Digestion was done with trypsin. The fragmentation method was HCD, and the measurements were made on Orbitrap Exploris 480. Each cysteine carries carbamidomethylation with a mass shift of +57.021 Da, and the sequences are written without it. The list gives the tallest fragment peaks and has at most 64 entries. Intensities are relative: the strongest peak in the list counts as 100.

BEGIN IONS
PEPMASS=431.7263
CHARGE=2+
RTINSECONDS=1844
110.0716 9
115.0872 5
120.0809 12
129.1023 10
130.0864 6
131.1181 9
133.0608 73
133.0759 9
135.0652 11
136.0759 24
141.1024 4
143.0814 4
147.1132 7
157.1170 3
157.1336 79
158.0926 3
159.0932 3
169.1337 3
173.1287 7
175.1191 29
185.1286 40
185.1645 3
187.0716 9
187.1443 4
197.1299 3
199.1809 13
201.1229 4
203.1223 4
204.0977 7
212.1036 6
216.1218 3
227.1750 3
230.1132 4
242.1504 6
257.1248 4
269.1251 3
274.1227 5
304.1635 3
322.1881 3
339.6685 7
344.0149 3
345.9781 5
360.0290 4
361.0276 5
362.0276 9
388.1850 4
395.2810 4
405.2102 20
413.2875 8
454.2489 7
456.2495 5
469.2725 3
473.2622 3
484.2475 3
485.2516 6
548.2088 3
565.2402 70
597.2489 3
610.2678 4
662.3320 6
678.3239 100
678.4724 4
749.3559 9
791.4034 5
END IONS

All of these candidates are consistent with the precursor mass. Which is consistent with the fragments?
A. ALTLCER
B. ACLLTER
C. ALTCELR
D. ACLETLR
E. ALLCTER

Option E, ALLCTER.

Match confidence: very strong, 99%
Annotation:
y5 678.3239
a2 157.1336
y4 565.2402
b2 185.1286
y1 175.1191
y3 405.2102
internal-LL-CO 199.1809
y5++ 339.6685
y6 791.4034
internal-LC 274.1227
y3-NH3 388.1850
internal-LL 227.1750
y4-NH3 548.2088
y2 304.1635
y1-NH3 158.0926